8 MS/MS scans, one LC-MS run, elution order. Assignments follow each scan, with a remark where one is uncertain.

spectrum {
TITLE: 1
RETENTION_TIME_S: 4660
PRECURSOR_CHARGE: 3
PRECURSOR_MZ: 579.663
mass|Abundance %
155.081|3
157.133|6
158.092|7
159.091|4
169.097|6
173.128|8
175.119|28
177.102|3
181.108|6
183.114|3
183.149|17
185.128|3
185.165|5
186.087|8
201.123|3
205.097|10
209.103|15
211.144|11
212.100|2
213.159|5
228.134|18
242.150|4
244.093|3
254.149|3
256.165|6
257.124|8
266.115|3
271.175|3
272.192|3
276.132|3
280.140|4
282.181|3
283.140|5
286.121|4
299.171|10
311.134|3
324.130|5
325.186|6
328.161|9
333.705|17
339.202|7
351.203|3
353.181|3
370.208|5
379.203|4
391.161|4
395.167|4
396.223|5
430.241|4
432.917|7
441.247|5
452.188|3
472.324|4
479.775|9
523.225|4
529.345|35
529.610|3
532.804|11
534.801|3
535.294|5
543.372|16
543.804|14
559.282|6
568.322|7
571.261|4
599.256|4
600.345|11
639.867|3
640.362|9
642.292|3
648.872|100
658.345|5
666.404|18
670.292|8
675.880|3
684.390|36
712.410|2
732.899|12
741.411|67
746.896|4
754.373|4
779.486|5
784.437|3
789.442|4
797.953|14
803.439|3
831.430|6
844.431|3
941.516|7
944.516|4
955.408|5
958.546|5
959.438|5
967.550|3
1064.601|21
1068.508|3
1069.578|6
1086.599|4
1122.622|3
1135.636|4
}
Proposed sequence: AAINAPIQGTAADVIRR
Match confidence: 0.99
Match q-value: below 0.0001 | Stretches of unproven order: G9-D13, V14-R16
Peaks accounted for: 648.872 -> y12++; 741.411 -> y14++; 684.390 -> y13++; 175.119 -> y1+; 228.134 -> int. IN; 183.149 -> int. PI-CO; 543.372 -> y4+; 543.804 -> y10++; 797.953 -> y15++; 732.899 -> y14-NH3++; 211.144 -> int. PI; 600.345 -> y11++; 299.171 -> int. AIN; 479.775 -> y9++; 640.362 -> y12-NH3++; 186.087 -> int. NA; 339.202 -> int. PIQ; 941.516 -> y9-NH3+; 158.092 -> y1-NH3+; 256.165 -> b3+; 169.097 -> int. AP; 1069.578 -> y10-NH3+; 157.133 -> int. AI-CO; 185.165 -> int. VI-CO; 535.294 -> y10-NH3++; 283.140 -> int. NAP; 441.247 -> b5+; 958.546 -> y9+; 370.208 -> b4+; 213.159 -> int. VI; 396.223 -> int. INAP; 789.442 -> y15-NH3++; 242.150 -> int. IQ; 1086.599 -> y10+; 639.867 -> y12-H2O++; 675.880 -> y13-NH3++; 353.181 -> b4-NH3+; 534.801 -> y10-H2O++; 282.181 -> int. API; 272.192 -> y4++; 185.128 -> int. AI; 712.410 -> y6-NH3+
Another precursor seems to contribute: FGADAHAPGMLHGAILR, charge 3, m/z 578.63; its peaks: 205.097 -> b2+; 276.132 -> b3+; 391.161 -> b4+; 472.324 -> y4+; 529.345 -> y5+; 599.256 -> b6+; 666.404 -> y6+; 670.292 -> b7+; 779.486 -> y7+; 955.408 -> b10+; 967.550 -> y9+; 1064.601 -> y10+; 1135.636 -> y11+

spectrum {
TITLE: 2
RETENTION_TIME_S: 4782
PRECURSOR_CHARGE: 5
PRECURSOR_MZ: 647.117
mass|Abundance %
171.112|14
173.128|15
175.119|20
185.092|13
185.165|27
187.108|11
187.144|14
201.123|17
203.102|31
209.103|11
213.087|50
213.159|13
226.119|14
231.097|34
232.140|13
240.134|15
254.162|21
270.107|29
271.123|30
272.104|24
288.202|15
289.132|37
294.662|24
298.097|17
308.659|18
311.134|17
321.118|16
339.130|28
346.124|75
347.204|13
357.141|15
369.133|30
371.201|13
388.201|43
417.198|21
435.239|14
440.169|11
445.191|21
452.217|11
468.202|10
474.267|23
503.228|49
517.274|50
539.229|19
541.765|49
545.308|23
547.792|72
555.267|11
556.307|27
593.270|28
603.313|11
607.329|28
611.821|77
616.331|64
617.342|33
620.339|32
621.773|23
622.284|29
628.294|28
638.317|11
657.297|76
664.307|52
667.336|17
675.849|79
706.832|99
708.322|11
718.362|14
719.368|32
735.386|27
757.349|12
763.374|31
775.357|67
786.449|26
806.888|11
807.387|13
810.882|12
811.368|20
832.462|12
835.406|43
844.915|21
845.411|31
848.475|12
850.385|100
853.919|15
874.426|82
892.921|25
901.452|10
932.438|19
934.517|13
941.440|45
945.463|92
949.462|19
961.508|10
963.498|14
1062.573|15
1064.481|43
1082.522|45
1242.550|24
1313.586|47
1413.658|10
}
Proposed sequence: C[+57.0215]KVDLPRPQQQPDGSLVAC[+57.0215]HAVEEGRLGD
Match confidence: 0.99
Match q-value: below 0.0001 | Stretches of unproven order: C1-K2, P6-R7, P8-Q9, G25-D29
Peaks accounted for: 706.832 -> y13++; 945.463 -> y9+; 874.426 -> y8+; 675.849 -> b11++; 611.821 -> b10++; 657.297 -> y12++; 547.792 -> b9++; 775.357 -> y7+; 213.087 -> int. PD; 517.274 -> y5+; 541.765 -> y10++; 503.228 -> b4+; 1313.586 -> y12+; 941.440 -> y18++; 1082.522 -> y10+; 835.406 -> y16++; 388.201 -> b3+; 289.132 -> b2+; 763.374 -> y14++; 845.411 -> b15-NH3++; 369.133 -> int. AC[+57.0215]H; 271.123 -> b2-H2O+; 270.107 -> int. PDG; 607.329 -> int. PRPQQ; 185.165 -> int. LV-CO; 735.386 -> int. PRPQQQ; 892.921 -> y17++; 272.104 -> b2-NH3+; 1242.550 -> y11+; 621.773 -> y11++; 254.162 -> int. PR; 844.915 -> b15-H2O++; 932.438 -> y18-H2O++; 308.659 -> b5++; 667.336 -> b11-NH3++; 298.097 -> int. C[+57.0215]H; 201.123 -> int. SL; 853.919 -> b15++; 357.141 -> int. PDGS; 173.128 -> int. SL-CO; 435.239 -> b7++; 226.119 -> int. PQ; 171.112 -> int. VA; 807.387 -> y15++ M+1; 213.159 -> int. LV; 185.092 -> int. PD-CO; 757.349 -> y7-H2O+; 806.888 -> y15++; 209.103 -> int. HA; 603.313 -> b10-NH3++; 440.169 -> int. AC[+57.0215]HA; 901.452 -> b16-H2O++; 468.202 -> int. VAC[+57.0215]H

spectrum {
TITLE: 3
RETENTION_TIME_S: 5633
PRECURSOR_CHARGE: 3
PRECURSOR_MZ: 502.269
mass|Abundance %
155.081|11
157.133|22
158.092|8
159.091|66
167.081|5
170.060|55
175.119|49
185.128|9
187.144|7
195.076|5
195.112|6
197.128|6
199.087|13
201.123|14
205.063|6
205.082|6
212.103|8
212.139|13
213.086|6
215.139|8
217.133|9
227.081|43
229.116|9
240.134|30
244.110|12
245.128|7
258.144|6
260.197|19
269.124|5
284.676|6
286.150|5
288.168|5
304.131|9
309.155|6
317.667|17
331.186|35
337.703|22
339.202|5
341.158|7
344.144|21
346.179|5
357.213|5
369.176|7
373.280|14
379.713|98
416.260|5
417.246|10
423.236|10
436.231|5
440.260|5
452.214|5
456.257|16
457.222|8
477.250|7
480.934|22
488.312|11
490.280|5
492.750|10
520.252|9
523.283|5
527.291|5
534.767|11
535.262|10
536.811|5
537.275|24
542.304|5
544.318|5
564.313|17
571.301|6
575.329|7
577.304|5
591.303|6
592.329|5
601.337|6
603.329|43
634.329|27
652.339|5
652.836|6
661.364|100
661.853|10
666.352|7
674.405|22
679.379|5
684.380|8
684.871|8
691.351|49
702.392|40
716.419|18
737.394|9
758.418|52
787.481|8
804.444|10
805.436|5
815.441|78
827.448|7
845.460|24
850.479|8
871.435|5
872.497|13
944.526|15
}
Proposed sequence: M[+15.9949]GVEKVELDDLLK
Match confidence: 0.90
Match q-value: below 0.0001 | Stretches of unproven order: L12-K13
Peaks accounted for: 603.329 -> y5+; 240.134 -> b3-CH4SO+; 845.460 -> y7+; 480.934 -> parent-CH4SO+++; 260.197 -> y2+; 716.419 -> y6+; 944.526 -> y8+; 373.280 -> y3+; 488.312 -> y4+; 423.236 -> y7++; 304.131 -> b3+; 827.448 -> y7-H2O+; 187.144 -> y3++; 369.176 -> b4-CH4SO+; 601.337 -> y10++; 205.063 -> b2+; 679.379 -> y12++; 592.329 -> y10-H2O++; 536.811 -> y9++
Another precursor seems to contribute: WGPPFIER, charge 2, m/z 501.26; its peaks: 175.119 -> y1+; 244.110 -> b2+; 341.158 -> b3+; 417.246 -> y3+; 564.313 -> y4+; 661.364 -> y5+; 758.418 -> y6+; 815.441 -> y7+

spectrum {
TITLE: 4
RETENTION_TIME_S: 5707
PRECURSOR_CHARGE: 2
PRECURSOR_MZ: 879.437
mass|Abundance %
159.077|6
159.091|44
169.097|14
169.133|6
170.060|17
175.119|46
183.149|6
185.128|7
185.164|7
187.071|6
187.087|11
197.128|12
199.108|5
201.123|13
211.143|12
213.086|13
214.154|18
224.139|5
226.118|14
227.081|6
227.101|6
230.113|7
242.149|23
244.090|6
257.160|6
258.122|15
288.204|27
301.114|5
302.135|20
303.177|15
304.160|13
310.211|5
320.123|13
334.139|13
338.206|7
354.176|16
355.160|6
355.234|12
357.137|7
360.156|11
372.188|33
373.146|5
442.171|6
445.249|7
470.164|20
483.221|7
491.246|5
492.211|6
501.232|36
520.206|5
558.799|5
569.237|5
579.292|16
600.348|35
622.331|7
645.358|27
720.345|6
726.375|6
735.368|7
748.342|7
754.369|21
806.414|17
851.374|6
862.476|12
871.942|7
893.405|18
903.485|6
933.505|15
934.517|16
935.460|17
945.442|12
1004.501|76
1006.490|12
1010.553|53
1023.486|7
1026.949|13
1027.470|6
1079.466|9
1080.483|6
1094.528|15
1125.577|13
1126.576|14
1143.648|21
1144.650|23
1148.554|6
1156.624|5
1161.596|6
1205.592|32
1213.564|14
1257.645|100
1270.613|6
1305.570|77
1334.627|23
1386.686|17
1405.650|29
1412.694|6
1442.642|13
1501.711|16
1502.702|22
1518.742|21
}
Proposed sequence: GAKDEPGVPFDVLEER
Match confidence: 0.90
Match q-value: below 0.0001 | Stretches of unproven order: G1-K3, P6-V8, P9-D11, V12-E14
Peaks accounted for: 1257.645 -> y11+; 1004.501 -> y8+; 175.119 -> y1+; 501.232 -> b5+; 372.188 -> b4+; 645.358 -> y5+; 754.369 -> b8+; 1386.686 -> y12+; 806.414 -> y14-H2O++; 1501.711 -> y13+; 354.176 -> b4-H2O+; 304.160 -> y2+; 360.156 -> int. PFD; 483.221 -> b5-H2O+; 355.160 -> b4-NH3+; 726.375 -> a8+; 257.160 -> b3+; 491.246 -> b10-NH3++

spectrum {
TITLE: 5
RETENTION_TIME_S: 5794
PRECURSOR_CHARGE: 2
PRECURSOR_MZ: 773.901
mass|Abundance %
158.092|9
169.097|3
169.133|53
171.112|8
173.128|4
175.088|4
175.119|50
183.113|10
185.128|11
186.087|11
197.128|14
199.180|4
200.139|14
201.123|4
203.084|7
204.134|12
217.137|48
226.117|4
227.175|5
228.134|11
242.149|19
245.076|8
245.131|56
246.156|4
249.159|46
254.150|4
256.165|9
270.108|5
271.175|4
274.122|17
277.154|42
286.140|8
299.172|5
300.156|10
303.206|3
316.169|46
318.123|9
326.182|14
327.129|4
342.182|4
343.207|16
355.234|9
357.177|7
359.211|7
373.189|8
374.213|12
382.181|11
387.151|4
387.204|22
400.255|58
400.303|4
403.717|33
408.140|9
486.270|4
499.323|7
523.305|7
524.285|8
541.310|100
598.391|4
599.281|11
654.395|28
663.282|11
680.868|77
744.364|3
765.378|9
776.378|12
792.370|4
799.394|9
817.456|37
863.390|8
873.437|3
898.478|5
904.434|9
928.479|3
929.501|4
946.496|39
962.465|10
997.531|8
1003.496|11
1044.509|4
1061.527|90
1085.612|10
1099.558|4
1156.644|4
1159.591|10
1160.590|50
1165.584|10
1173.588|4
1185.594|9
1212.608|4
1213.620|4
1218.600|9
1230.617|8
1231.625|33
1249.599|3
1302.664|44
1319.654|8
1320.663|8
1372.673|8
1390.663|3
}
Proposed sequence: ADIAGVVDRFEQAR
Match confidence: 0.90
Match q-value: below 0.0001 | Stretches of unproven order: A1-D2, A4-E11
Peaks accounted for: 680.868 -> y12++; 175.119 -> y1+; 374.213 -> y3+; 1003.496 -> y8-NH3+; 300.156 -> b3+; 1159.591 -> y10-NH3+; 158.092 -> y1-NH3+; 904.434 -> y7-NH3+; 1372.673 -> b13+; 1230.617 -> y11-NH3+; 246.156 -> y2+; 1173.588 -> b11+

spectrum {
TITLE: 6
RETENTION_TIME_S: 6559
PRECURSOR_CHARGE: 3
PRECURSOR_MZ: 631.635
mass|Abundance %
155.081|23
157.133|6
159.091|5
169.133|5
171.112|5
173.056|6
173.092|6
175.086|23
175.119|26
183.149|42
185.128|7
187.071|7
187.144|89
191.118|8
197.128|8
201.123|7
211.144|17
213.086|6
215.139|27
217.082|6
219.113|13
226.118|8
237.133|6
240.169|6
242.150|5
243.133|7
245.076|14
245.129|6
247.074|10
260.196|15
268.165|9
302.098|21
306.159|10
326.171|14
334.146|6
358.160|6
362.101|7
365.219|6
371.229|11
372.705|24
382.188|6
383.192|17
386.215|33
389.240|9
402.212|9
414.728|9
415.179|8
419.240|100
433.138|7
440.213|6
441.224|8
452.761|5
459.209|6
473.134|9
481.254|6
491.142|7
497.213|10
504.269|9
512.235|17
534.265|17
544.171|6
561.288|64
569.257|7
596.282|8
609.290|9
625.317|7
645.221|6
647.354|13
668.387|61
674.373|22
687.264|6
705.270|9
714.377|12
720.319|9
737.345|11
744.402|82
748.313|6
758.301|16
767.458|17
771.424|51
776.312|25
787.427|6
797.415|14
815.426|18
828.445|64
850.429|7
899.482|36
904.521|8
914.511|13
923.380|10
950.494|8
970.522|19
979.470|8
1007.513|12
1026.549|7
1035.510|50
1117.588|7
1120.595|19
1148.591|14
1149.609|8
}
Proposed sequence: TIEDMDAFAAGPIGDEIK
Match confidence: 0.99
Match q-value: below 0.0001 | Stretches of unproven order: T1-I2, E3-D4, M5-D6, I17-K18
Peaks accounted for: 187.144 -> a2+; 828.445 -> y8+; 561.288 -> y5+; 771.424 -> y7+; 899.482 -> y9+; 386.215 -> y7++; 215.139 -> b2+; 776.312 -> b7+; 674.373 -> y6+; 302.098 -> int. GDE; 970.522 -> y10+; 512.235 -> int. PIGDE; 383.192 -> int. PIGD; 758.301 -> b7-H2O+; 260.196 -> y2+; 326.171 -> b3-H2O+; 371.229 -> y3-H2O+; 923.380 -> b8+; 414.728 -> y8++; 705.270 -> b6+; 268.165 -> int. GPI; 389.240 -> y3+; 504.269 -> y4+; 226.118 -> int. AGP; 415.179 -> int. IGDE; 197.128 -> b2-H2O+; 491.142 -> int. EDMD; 362.101 -> int. DMD; 625.317 -> int. PIGDEI; 1117.588 -> y11+; 433.138 -> int. DMDA; 687.264 -> b6-H2O+; 358.160 -> int. IED; 748.313 -> a7+; 459.209 -> b4+
Another precursor seems to contribute: IREVSETYGLPLDPFR, charge 3, m/z 631.34; its peaks: 175.119 -> y1+; 419.240 -> y3+; 534.265 -> y4+; 647.354 -> y5+; 714.377 -> b6+; 744.402 -> y6+; 815.426 -> b7+; 914.511 -> y8+; 1035.510 -> b9+; 1148.591 -> b10+

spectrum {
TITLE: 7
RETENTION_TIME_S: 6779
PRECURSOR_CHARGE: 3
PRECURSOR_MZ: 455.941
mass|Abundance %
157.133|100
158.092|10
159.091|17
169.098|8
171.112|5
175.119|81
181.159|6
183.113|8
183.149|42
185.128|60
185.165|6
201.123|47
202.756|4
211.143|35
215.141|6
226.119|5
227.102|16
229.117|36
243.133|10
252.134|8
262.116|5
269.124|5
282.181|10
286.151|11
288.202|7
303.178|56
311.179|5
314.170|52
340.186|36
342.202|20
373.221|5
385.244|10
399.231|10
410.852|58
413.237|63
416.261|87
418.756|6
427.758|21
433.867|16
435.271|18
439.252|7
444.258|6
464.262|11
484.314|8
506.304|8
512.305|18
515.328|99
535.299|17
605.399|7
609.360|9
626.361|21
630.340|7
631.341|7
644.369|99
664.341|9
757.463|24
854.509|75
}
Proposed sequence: ALEVVPLEVLQR
Match confidence: 0.99
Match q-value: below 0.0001 | Stretches of unproven order: A1-L2
Peaks accounted for: 157.133 -> a2+; 644.369 -> y5+; 515.328 -> y4+; 416.261 -> y3+; 175.119 -> y1+; 854.509 -> y7+; 413.237 -> b4+; 185.128 -> b2+; 303.178 -> y2+; 314.170 -> b3+; 201.123 -> int. EV-CO; 183.149 -> int. PL-CO; 340.186 -> int. PLE; 229.117 -> int. EV; 211.143 -> int. PL; 757.463 -> y6+; 427.758 -> y7++; 626.361 -> y5-H2O+; 342.202 -> int. LEV; 512.305 -> b5+; 286.151 -> y2-NH3+; 243.133 -> int. LE; 385.244 -> a4+; 399.231 -> y3-NH3+; 158.092 -> y1-NH3+; 609.360 -> b6+; 484.314 -> a5+; 439.252 -> int. VPLE; 418.756 -> y7-H2O++; 215.141 -> int. LE-CO

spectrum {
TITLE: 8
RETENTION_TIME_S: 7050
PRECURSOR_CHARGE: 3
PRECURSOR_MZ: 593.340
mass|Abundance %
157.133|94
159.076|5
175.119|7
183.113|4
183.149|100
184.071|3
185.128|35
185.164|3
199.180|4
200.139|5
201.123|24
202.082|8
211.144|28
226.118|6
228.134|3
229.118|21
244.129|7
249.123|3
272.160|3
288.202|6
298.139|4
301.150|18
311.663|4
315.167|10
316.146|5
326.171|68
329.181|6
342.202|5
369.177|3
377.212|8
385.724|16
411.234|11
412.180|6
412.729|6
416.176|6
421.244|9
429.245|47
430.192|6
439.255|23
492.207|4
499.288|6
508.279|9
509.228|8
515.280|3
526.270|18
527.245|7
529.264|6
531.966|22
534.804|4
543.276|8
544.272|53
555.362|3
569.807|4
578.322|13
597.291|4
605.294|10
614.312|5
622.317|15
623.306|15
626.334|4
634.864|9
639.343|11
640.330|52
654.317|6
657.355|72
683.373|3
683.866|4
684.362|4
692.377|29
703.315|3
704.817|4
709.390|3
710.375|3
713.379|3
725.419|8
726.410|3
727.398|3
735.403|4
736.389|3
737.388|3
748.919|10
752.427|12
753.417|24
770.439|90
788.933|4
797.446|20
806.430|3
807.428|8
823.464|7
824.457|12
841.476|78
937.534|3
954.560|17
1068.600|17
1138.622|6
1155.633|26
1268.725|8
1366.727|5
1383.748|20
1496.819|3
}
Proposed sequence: IAPILQPGAQLDLSWR
Match confidence: 0.55
Close rivals: something unlisted, 0.45
Peaks accounted for: 157.133 -> a2+; 185.128 -> b2+; 692.377 -> y12++; 531.966 -> y14+++; 797.446 -> y14++; 1383.748 -> y12+; 824.457 -> y15-NH3++; 748.919 -> y13++; 175.119 -> y1+; 1366.727 -> y12-NH3+; 684.362 -> y12-NH3++ M+1; 683.866 -> y12-NH3++; 788.933 -> y14-NH3++; 1496.819 -> y13+; 683.373 -> y12-H2O++; 272.160 -> y4-H2O++

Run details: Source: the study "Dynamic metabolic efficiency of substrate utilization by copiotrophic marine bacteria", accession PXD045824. Organisms in this study: Alteromonas macleodii and Ruegeria pomeroyi DSS-3. Experimental condition: strain: DSS-3; material: cells; medium: acetate. The peptides result from digestion with trypsin. Spectra were acquired on Orbitrap Fusion.